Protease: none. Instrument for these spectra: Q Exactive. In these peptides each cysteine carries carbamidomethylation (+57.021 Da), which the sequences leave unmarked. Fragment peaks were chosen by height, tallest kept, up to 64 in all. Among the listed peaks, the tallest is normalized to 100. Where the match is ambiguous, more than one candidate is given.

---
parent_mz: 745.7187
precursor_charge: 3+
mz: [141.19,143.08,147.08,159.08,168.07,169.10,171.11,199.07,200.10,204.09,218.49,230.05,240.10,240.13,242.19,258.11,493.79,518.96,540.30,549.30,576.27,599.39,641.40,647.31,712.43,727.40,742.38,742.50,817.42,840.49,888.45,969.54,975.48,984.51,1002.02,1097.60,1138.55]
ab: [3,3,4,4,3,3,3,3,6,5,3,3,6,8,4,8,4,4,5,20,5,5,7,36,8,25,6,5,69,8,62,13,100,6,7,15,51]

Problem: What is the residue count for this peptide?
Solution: Peptide length = 22 residues.

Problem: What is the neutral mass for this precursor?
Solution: 2234.134 Da, found by subtracting 1.00728 from the m/z and multiplying the difference by 3.

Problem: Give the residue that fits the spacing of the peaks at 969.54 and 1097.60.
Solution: With a residue mass of 128.06, glutamine (Q) matches the gap of 128.06.

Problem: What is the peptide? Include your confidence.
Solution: IKEKAAAQEQYSAAVARGESAG
Estimated confidence: almost certain, 99%

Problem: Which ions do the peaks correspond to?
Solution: {"int. AA": 143.08, "y2": 147.08, "int. SA": 159.08, "int. AV": 171.11, "int. AQ": 200.10, "int. QE-H2O": 240.10, "b2": 242.19, "int. QE": 258.11, "b10-H2O++": 540.30, "b10++": 549.30, "y6": 576.27, "b6": 641.40, "y7": 647.31, "b7": 712.43, "y9": 817.42, "b8": 840.49, "y10": 888.45, "b9": 969.54, "y11": 975.48, "b10": 1097.60, "y12": 1138.55}

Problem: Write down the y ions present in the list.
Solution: y2, y6, y7, y9, y10, y11 and y12.

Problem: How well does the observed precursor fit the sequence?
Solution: Expected m/z 745.7170; deviation +2.3 ppm.